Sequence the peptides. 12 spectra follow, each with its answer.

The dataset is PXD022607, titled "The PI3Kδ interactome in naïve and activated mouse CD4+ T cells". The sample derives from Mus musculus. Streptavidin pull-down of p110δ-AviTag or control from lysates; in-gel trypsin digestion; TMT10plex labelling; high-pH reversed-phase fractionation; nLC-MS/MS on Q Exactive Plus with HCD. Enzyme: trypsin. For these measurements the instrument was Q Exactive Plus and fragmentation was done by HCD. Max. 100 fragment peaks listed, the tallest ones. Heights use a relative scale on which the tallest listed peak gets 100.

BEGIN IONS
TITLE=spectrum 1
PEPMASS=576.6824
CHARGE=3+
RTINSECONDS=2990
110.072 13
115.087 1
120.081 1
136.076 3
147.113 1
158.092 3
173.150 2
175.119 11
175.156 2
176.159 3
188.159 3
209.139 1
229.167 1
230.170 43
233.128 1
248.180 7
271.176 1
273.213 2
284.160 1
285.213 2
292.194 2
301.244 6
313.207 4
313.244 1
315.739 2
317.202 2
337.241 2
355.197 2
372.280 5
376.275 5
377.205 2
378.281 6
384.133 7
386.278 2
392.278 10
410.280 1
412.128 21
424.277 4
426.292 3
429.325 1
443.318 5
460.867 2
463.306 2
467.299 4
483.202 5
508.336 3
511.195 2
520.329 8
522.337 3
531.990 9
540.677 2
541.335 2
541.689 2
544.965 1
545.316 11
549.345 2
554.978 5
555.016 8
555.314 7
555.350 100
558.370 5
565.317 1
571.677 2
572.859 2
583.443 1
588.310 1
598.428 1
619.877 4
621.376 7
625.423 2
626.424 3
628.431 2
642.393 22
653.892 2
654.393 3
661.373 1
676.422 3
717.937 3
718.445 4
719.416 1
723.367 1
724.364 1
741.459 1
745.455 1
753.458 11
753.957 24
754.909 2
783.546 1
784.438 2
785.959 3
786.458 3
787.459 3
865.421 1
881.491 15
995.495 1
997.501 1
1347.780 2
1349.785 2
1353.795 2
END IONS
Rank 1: (tmt)-M(ox)LK(tmt)PYTGSK(tmt)
How sure: fairly high, 90%
Elemental formula: C70[13C]12H137N14[15N]3O20S; Monoisotopic mass: 1727.0260 Da; Bond coverage: 8 of 8; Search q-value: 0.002; Protein match: DNA mismatch repair protein Msh6 (Msh6, P54276); Taxon: Mus musculus; Neutral mass: 1727.025 Da; Residues whose order the peaks leave open: none
Peak annotations: 136.076 = immonium Y; 230.170 = intact tag; 376.275 = y1; 377.205 = b1; 424.277 = b3²⁺; 426.292 = b2-CH4SO; 463.306 = y2; 520.329 = y3; 555.350 = prec-CH4SO³⁺; 619.877 = y7²⁺; 621.376 = y4; 676.422 = y8²⁺; 783.546 = b3-CH4SO; 784.438 = y5; 881.491 = y6

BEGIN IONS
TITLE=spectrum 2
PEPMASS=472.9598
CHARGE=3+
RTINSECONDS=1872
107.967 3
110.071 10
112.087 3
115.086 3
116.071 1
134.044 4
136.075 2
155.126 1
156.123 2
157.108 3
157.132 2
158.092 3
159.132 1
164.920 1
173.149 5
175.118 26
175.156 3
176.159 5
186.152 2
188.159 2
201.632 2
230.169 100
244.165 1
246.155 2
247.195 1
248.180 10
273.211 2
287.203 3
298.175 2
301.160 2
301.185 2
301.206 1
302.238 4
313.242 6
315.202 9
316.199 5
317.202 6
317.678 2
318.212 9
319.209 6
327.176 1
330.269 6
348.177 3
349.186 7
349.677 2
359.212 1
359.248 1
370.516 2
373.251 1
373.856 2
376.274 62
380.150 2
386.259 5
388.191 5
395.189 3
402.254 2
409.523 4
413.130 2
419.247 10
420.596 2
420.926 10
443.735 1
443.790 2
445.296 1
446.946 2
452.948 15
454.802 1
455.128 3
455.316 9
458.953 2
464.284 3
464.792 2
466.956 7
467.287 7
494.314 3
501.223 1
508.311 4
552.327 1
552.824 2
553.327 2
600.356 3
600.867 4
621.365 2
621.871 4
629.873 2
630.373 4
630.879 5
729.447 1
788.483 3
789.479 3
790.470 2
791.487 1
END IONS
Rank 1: (tmt)-AK(tmt)VEEARR
How sure: fairly high, 85%
Elemental formula: C55[13C]8H111N17[15N]2O17; Monoisotopic mass: 1415.8614 Da; Bond coverage: 4 of 7; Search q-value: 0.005; Protein match: Plectin (Plec, Q9QXS1); Taxon: Mus musculus; Neutral mass: 1415.858 Da; Residues whose order the peaks leave open: K2-E4, A6-R7
Peak annotations: 112.087 = immonium R-NH3; 157.108 = y1-H2O; 158.092 = y1-NH3; 175.118 = y1; 201.632 = y3²⁺; 230.169 = intact tag; 273.211 = a1; 301.206 = b1; 402.254 = y3; 443.790 = b4²⁺; 466.956 = prec-H2O³⁺; 467.287 = prec-NH3³⁺; 508.311 = b5²⁺

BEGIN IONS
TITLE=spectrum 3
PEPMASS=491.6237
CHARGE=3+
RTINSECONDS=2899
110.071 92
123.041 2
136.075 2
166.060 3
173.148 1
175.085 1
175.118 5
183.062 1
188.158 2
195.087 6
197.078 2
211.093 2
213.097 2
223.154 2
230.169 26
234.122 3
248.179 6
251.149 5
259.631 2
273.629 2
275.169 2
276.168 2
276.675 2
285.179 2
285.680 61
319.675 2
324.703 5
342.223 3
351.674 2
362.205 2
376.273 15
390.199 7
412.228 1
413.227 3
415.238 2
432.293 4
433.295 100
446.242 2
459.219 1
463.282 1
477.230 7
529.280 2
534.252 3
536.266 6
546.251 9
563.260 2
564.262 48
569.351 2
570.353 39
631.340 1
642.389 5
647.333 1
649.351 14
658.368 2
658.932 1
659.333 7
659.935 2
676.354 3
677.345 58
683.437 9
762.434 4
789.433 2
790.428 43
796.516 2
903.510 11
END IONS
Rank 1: (tmt)-C(cam)SSILLHGK(tmt)
How sure: high, 99%
Elemental formula: C59[13C]8H115N15[15N]2O17S; Monoisotopic mass: 1471.8587 Da; Bond coverage: 8 of 8; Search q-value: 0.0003; Protein match: Sodium/potassium-transporting ATPase subunit alpha-1 (Atp1a1, Q8VDN2); Taxon: Mus musculus; Neutral mass: 1471.849 Da; Residues whose order the peaks leave open: none
Peak annotations: 110.071 = immonium H; 195.087 = internal HG; 223.154 = internal LH-CO; 230.169 = intact tag; 251.149 = internal LH; 285.680 = y3²⁺; 342.223 = y4²⁺; 362.205 = a1; 376.273 = y1; 390.199 = b1; 433.295 = y2; 459.219 = b2-H2O; 477.230 = b2; 536.266 = a3; 546.251 = b3-H2O; 564.262 = b3; 570.353 = y3; 649.351 = a4; 659.333 = b4-H2O; 677.345 = b4; 683.437 = y4; 762.434 = a5; 790.428 = b5; 796.516 = y5; 903.510 = b6

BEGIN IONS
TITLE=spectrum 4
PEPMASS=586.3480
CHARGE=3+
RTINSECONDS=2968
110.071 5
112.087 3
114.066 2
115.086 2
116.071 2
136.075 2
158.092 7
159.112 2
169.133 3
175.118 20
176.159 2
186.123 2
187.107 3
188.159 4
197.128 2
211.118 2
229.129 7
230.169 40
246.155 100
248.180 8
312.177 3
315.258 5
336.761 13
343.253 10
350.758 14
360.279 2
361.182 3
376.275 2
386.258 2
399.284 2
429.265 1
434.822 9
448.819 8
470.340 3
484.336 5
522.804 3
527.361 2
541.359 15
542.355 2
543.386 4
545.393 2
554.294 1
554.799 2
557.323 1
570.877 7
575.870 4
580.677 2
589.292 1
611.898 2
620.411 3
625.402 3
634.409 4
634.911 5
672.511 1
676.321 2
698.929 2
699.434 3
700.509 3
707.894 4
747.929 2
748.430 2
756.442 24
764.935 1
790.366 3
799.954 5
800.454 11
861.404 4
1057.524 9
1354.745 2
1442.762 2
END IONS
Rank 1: (tmt)-LK(tmt)PVANSVEDAR
How sure: high, 99%
Elemental formula: C71[13C]8H135N19[15N]2O23; Monoisotopic mass: 1756.0249 Da; Bond coverage: 11 of 11; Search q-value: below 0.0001; Protein match: Raftlin (Rftn1, Q6A0D4); Taxon: Mus musculus; Neutral mass: 1756.022 Da; Residues whose order the peaks leave open: none
Peak annotations: 112.087 = immonium R-NH3; 158.092 = y1-NH3; 159.112 = internal SV-CO; 169.133 = internal PV-CO; 175.118 = y1; 187.107 = internal SV; 197.128 = internal PV; 229.129 = y2-NH3; 230.169 = intact tag; 246.155 = y2; 315.258 = a1; 343.253 = b1; 350.758 = b2²⁺; 361.182 = y3; 399.284 = b3²⁺; 448.819 = b4²⁺; 484.336 = b5²⁺; 541.359 = b6²⁺; 575.870 = b7-H2O²⁺; 580.677 = prec-NH3³⁺; 589.292 = y5; 625.402 = b8-H2O²⁺; 634.409 = b8²⁺; 634.911 = b8²⁺ 13C; 672.511 = a2; 676.321 = y6; 698.929 = b9²⁺; 700.509 = b2; 707.894 = y11²⁺; 747.929 = b10-NH3²⁺; 748.430 = b10-NH3²⁺ 13C; 756.442 = b10²⁺; 790.366 = y7; 861.404 = y8; 1057.524 = y10

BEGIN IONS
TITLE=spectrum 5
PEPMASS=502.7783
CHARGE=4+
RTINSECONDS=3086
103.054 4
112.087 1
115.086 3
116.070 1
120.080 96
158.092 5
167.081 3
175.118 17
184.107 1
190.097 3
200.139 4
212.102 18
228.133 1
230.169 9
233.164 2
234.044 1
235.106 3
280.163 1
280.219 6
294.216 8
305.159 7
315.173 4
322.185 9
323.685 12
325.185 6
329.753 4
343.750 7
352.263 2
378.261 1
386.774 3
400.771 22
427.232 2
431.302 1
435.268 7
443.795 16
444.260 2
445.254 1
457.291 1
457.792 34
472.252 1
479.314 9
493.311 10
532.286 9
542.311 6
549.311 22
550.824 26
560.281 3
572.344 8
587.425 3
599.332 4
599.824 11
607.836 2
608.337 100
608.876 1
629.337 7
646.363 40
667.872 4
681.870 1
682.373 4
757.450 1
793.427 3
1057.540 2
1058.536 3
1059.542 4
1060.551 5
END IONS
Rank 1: (tmt)-K(tmt)VNNADDFPNLFR
How sure: high, 99%
Elemental formula: C85[13C]8H144N22[15N]2O25; Monoisotopic mass: 2007.0944 Da; Bond coverage: 12 of 12; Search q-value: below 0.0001; Protein match: Acetyl-CoA carboxylase 1 (Acaca, Q5SWU9); Taxon: Mus musculus; Neutral mass: 2007.084 Da; Residues whose order the peaks leave open: none
Peak annotations: 112.087 = immonium R-NH3; 120.080 = immonium F; 158.092 = y1-NH3; 175.118 = y1; 184.107 = internal PN-CO; 200.139 = internal NL-CO; 212.102 = internal PN; 228.133 = internal NL; 230.169 = intact tag; 294.216 = b1²⁺; 305.159 = y2-NH3; 315.173 = y5-NH3²⁺; 322.185 = y2; 323.685 = y5²⁺; 325.185 = internal PNL; 343.750 = b2²⁺; 400.771 = b3²⁺; 435.268 = y3; 457.792 = b4²⁺; 472.252 = internal FPNL; 493.311 = b5²⁺; 532.286 = y4-NH3; 542.311 = b6-NH3²⁺; 549.311 = y4; 550.824 = b6²⁺; 587.425 = b1; 599.332 = b7-H2O²⁺; 599.824 = b7-NH3²⁺; 608.337 = b7²⁺; 629.337 = y5-NH3; 646.363 = y5; 681.870 = b8²⁺; 793.427 = y6

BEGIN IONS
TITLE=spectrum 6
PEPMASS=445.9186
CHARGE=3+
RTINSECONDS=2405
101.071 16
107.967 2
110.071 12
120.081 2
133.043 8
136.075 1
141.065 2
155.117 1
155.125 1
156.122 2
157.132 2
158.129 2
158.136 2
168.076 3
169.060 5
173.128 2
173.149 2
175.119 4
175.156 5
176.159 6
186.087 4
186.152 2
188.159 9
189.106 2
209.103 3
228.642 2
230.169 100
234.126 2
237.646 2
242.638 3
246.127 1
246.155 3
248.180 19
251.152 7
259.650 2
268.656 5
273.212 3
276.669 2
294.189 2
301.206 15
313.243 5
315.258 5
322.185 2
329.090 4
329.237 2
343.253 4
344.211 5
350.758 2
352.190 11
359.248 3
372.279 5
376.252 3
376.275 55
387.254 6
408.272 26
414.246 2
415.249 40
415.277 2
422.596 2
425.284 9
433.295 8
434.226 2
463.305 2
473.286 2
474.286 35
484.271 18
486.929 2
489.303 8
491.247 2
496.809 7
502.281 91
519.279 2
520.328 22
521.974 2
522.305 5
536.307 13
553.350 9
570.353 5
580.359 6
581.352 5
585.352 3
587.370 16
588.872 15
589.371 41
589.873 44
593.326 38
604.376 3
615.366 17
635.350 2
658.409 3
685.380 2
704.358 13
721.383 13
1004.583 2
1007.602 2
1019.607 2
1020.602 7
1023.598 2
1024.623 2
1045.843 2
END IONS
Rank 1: (tmt)-ANSIQGC(cam)K(tmt)
How sure: high, 99%
Elemental formula: C50[13C]8H100N14[15N]2O17S; Monoisotopic mass: 1334.7382 Da; Bond coverage: 7 of 7; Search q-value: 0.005; Protein match: Coiled-coil domain-containing protein 25 (Ccdc25, Q78PG9); Taxon: Mus musculus; Neutral mass: 1334.734 Da; Residues whose order the peaks leave open: none
Peak annotations: 101.071 = immonium Q; 133.043 = immonium C(cam); 230.169 = intact tag; 268.656 = y2²⁺; 273.212 = a1; 301.206 = b1; 359.248 = y1-NH3; 376.275 = y1; 387.254 = a2; 415.249 = b2; 474.286 = a3; 484.271 = b3-H2O; 502.281 = b3; 519.279 = y2-NH3; 536.307 = y2; 587.370 = a4; 593.326 = y3; 615.366 = b4; 704.358 = y4-NH3; 721.383 = y4

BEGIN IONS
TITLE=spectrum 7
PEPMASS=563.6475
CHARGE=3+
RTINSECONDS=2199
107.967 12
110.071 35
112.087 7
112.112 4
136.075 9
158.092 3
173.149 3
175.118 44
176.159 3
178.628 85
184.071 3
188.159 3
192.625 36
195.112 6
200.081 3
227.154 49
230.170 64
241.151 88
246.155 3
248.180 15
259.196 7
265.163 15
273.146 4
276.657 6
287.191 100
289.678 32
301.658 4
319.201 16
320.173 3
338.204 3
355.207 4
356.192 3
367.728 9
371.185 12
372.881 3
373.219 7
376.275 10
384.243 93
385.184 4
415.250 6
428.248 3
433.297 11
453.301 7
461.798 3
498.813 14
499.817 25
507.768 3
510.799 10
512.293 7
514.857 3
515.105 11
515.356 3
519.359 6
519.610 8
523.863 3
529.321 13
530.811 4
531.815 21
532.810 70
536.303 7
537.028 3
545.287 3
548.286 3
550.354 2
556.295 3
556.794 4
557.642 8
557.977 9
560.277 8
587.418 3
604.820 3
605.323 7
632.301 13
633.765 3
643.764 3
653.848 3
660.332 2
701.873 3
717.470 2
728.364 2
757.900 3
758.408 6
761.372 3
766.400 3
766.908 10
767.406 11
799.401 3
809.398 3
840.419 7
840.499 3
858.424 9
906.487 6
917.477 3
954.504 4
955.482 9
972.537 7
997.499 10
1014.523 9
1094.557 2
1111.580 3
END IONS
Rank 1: (tmt)-GPPPPPTASEPTRR
How sure: high, 99%
Elemental formula: C71[13C]4H122N21[15N]O22; Monoisotopic mass: 1687.9209 Da; Bond coverage: 8 of 13; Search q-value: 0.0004; Protein match: Transcription elongation regulator 1 (Tcerg1, Q8CGF7); Taxon: Mus musculus; Neutral mass: 1687.921 Da; Residues whose order the peaks leave open: T7-E10, P11-R13
Peak annotations: 112.087 = immonium R-NH3; 158.092 = y1-NH3; 175.118 = y1; 230.170 = intact tag; 259.196 = a1; 265.163 = y4²⁺; 287.191 = b1; 355.207 = internal PTR; 384.243 = b2; 453.301 = a3; 507.768 = y9²⁺; 512.293 = y4-NH3; 529.321 = y4; 556.295 = y10²⁺; 556.794 = y10²⁺ 13C; 557.642 = prec-H2O³⁺; 557.977 = prec-H2O³⁺ 13C; 604.820 = y11²⁺; 701.873 = y13²⁺; 728.364 = y6-NH3; 799.401 = y7-NH3; 917.477 = y8; 997.499 = y9-NH3; 1014.523 = y9; 1094.557 = y10-NH3; 1111.580 = y10

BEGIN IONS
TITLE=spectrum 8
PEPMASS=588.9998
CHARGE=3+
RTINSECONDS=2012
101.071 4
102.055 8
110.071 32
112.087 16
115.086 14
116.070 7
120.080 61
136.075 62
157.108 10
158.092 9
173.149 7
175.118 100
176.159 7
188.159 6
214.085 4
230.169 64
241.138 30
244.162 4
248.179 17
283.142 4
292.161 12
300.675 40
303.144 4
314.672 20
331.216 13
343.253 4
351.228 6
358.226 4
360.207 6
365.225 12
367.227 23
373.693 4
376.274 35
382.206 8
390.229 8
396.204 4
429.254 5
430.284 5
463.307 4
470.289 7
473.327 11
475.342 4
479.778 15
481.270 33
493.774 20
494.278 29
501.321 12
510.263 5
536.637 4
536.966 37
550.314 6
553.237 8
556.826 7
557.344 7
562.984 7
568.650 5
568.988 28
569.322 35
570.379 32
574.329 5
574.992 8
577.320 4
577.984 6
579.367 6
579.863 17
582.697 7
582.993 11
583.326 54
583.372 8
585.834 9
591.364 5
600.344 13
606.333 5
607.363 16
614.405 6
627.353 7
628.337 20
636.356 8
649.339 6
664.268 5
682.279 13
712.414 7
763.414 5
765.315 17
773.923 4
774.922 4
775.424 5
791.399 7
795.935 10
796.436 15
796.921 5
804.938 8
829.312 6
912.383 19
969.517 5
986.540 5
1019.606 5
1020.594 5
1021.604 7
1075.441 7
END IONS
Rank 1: (tmt)-TRLEQEIATYRR
How sure: high, 99%
Elemental formula: C73[13C]4H130N23[15N]O23; Monoisotopic mass: 1763.9845 Da; Bond coverage: 9 of 11; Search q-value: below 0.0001; Neutral mass: 1763.978 Da; Residues whose order the peaks leave open: L3-E4, Y10-R11
Peak annotations: 101.071 = immonium Q; 102.055 = immonium E; 112.087 = immonium R-NH3; 136.075 = immonium Y; 157.108 = y1-H2O; 158.092 = y1-NH3; 175.118 = y1; 230.169 = intact tag; 244.162 = b2²⁺; 331.216 = b1; 365.225 = b4²⁺; 390.229 = y6²⁺; 429.254 = b5²⁺; 470.289 = b2-NH3; 493.774 = b6²⁺; 494.278 = y3; 510.263 = y8-NH3²⁺; 550.314 = b7²⁺; 577.320 = y4-H2O; 582.993 = prec-H2O³⁺; 583.326 = prec-NH3³⁺; 583.372 = b3-NH3; 585.834 = b8²⁺; 627.353 = b9-H2O²⁺; 636.356 = b9²⁺; 649.339 = y5-NH3; 712.414 = b4-NH3; 795.935 = b11²⁺; 796.436 = b11²⁺ 13C; 969.517 = b6-NH3; 986.540 = b6

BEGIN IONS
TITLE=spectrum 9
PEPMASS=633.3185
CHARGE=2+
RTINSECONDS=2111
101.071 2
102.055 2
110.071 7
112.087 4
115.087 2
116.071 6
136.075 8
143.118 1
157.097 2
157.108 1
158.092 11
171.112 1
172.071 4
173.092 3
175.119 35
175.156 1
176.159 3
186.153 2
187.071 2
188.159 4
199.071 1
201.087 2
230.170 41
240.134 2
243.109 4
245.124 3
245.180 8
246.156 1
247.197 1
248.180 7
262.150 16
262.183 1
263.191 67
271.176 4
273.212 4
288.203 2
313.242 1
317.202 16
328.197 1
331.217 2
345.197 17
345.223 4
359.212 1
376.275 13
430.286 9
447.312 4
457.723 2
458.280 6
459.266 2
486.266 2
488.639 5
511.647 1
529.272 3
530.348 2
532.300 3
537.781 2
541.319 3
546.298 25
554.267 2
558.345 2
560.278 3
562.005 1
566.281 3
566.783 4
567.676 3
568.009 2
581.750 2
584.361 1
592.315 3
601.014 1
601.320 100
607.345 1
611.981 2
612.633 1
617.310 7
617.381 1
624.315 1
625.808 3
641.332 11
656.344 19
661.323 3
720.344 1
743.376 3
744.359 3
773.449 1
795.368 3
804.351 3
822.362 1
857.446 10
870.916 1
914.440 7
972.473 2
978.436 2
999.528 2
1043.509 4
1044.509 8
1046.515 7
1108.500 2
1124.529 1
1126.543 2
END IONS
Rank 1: (tmt)-DLM(ox)DSNGIR
How sure: high, 99%
Elemental formula: C48[13C]4H89N14[15N]O19S; Monoisotopic mass: 1264.6284 Da; Bond coverage: 8 of 8; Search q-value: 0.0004; Protein match: DnaJ heat shock protein family (Hsp40) member C13 (Dnajc13, D4AFX7); Taxon: Mus musculus; Neutral mass: 1264.622 Da; Residues whose order the peaks leave open: none
Peak annotations: 112.087 = immonium R-NH3; 157.108 = y1-H2O; 158.092 = y1-NH3; 175.119 = y1; 230.170 = intact tag; 271.176 = y2-NH3; 288.203 = y2; 317.202 = a1; 328.197 = y3-NH3; 345.197 = b1; 345.223 = y3; 430.286 = a2; 458.280 = b2; 459.266 = y4; 529.272 = y5-NH3; 541.319 = b3-CH4SO; 546.298 = y5; 601.320 = prec-CH4SO²⁺; 624.315 = prec-H2O²⁺; 656.344 = b4-CH4SO; 661.323 = y6; 720.344 = b4; 743.376 = b5-CH4SO; 744.359 = y7-CH4SO; 857.446 = y8-CH4SO; 914.440 = b7-CH4SO; 978.436 = b7

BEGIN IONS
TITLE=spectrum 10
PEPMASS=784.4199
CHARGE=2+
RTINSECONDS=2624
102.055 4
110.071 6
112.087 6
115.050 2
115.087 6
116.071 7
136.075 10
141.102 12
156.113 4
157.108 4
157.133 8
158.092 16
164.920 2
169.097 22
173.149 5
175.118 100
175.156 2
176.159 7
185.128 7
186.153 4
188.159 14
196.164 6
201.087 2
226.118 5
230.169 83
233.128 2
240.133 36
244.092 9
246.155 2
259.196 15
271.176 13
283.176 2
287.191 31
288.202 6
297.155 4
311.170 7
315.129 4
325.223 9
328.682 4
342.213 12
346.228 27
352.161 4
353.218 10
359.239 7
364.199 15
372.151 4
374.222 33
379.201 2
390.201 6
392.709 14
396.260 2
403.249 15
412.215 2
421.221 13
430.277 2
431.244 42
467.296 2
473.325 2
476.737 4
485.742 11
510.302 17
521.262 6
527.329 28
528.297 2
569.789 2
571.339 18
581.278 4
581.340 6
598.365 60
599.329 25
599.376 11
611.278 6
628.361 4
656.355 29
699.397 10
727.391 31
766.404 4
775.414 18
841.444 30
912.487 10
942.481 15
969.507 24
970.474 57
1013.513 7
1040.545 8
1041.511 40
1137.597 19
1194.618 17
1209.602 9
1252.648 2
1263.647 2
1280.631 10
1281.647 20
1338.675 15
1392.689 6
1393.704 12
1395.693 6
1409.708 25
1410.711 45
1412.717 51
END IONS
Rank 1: (tmt)-GSGPAGAGGEAPAALR
How sure: high, 99%
Elemental formula: C63[13C]4H111N20[15N]O22; Monoisotopic mass: 1566.8317 Da; Bond coverage: 13 of 15; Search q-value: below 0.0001; Protein match: Exosome complex component MTR3 (Exosc6, Q8BTW3); Taxon: Mus musculus; Neutral mass: 1566.825 Da; Residues whose order the peaks leave open: G8-E10
Peak annotations: 102.055 = immonium E; 112.087 = immonium R-NH3; 115.050 = internal GG; 141.102 = internal PA-CO; 157.108 = y1-H2O; 157.133 = internal AL-CO; 158.092 = y1-NH3; 169.097 = internal PA; 175.118 = y1; 185.128 = internal AL; 201.087 = internal EA; 226.118 = internal GPA; 230.169 = intact tag; 240.133 = internal APA; 244.092 = internal GGE; 259.196 = a1; 271.176 = y2-NH3; 287.191 = b1; 288.202 = y2; 297.155 = internal PAGA; 311.170 = internal APAA; 315.129 = internal AGGE; 342.213 = y3-NH3; 346.228 = a2; 353.218 = internal PAAL; 359.239 = y3; 374.222 = b2; 403.249 = a3; 430.277 = y4; 431.244 = b3; 510.302 = y5-NH3; 527.329 = y5; 528.297 = b4; 571.339 = a5; 581.340 = y6-NH3; 598.365 = y6; 599.329 = b5; 628.361 = a6; 656.355 = b6; 699.397 = a7; 727.391 = b7; 766.404 = b8-H2O; 775.414 = prec-H2O²⁺; 912.487 = y10; 942.481 = a10; 969.507 = y11; 970.474 = b10; 1013.513 = a11; 1040.545 = y12; 1041.511 = b11; 1137.597 = y13; 1194.618 = y14; 1209.602 = b13; 1252.648 = a14; 1263.647 = y15-H2O; 1280.631 = b14; 1281.647 = y15

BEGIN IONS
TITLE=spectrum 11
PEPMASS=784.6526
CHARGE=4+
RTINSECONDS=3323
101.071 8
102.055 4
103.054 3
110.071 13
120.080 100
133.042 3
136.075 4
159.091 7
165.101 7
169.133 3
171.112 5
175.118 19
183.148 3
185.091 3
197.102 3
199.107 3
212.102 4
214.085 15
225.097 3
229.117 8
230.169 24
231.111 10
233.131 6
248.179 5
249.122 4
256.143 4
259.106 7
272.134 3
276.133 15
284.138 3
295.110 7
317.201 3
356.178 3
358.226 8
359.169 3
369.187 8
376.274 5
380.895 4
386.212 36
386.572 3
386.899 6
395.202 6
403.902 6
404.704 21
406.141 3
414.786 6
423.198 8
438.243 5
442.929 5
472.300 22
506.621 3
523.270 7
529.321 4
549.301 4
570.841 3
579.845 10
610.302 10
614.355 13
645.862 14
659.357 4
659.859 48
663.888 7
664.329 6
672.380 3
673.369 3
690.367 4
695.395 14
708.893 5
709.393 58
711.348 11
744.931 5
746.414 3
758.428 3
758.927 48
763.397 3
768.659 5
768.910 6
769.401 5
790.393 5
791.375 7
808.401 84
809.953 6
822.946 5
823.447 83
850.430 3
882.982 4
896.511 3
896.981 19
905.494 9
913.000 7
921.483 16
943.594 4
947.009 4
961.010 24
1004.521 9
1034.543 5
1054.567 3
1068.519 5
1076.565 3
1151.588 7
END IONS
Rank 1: (tmt)-QLK(tmt)DNTC(cam)VVEFQFM(ox)LPTSHPNR
How sure: high, 99%
Elemental formula: C132[13C]8H221N35[15N]2O40S2; Monoisotopic mass: 3134.6047 Da; Bond coverage: 19 of 21; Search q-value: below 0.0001; Protein match: Acetyl-CoA carboxylase 1 (Acaca, Q5SWU9); Taxon: Mus musculus; Neutral mass: 3134.581 Da; Residues whose order the peaks leave open: L2-K3, P20-N21
Peak annotations: 101.071 = immonium Q; 102.055 = immonium E; 110.071 = immonium H; 120.080 = immonium F; 133.042 = immonium C(cam); 171.112 = internal PT-CO; 175.118 = y1; 197.102 = internal SH-CO; 199.107 = internal PT; 212.102 = internal PN; 225.097 = internal SH; 229.117 = internal VE; 230.169 = intact tag; 272.134 = y2-NH3; 276.133 = internal FQ; 295.110 = internal FM(ox); 356.178 = y6²⁺; 358.226 = b1; 369.187 = y3-NH3; 386.212 = y3; 404.704 = y7²⁺; 414.786 = b3²⁺; 423.198 = internal FQF; 472.300 = b4²⁺; 523.270 = y4; 529.321 = b5²⁺; 570.841 = b6-H2O²⁺; 579.845 = b6²⁺; 610.302 = y5; 659.859 = b7²⁺; 709.393 = b8²⁺; 711.348 = y6; 758.927 = b9²⁺; 768.659 = prec-CH4SO⁴⁺; 768.910 = prec-CH4SO⁴⁺ 13C; 790.393 = y7-H2O; 791.375 = y7-NH3; 808.401 = y7; 823.447 = b10²⁺; 896.981 = b11²⁺; 921.483 = y8; 943.594 = b4; 961.010 = b12²⁺; 1004.521 = y9-CH4SO; 1034.543 = b13²⁺; 1068.519 = y9; 1151.588 = y10-CH4SO

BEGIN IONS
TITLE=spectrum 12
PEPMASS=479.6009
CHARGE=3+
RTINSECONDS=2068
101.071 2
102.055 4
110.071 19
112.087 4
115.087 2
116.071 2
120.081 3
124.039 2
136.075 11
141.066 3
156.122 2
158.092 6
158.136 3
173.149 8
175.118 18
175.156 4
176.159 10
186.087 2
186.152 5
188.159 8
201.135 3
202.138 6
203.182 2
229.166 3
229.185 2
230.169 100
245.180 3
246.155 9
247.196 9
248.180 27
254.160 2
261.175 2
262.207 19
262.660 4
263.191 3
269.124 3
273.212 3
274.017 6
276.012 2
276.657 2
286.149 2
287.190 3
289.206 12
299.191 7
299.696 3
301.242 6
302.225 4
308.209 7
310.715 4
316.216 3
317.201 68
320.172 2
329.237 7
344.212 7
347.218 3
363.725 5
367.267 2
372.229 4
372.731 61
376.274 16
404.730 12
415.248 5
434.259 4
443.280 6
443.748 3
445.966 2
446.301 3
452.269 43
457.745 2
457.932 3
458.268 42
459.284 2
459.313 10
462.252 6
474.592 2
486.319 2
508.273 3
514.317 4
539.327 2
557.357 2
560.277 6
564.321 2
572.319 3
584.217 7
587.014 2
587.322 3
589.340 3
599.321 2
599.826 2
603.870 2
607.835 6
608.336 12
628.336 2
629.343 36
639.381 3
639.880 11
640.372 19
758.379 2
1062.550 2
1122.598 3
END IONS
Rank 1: (tmt)-VNADERM(ox)K(tmt)
How sure: fairly high, 90%
Elemental formula: C54[13C]8H107N15[15N]2O19S; Monoisotopic mass: 1435.7859 Da; Bond coverage: 7 of 7; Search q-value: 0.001; Neutral mass: 1435.781 Da; Residues whose order the peaks leave open: none
Peak annotations: 102.055 = immonium E; 112.087 = immonium R-NH3; 230.169 = intact tag; 301.242 = a1; 329.237 = b1; 372.731 = y4-CH4SO²⁺; 376.274 = y1; 404.730 = y4²⁺; 443.280 = b2; 457.745 = b6²⁺; 458.268 = prec-CH4SO³⁺; 459.313 = y2-CH4SO; 486.319 = a3; 514.317 = b3; 629.343 = b4; 758.379 = b5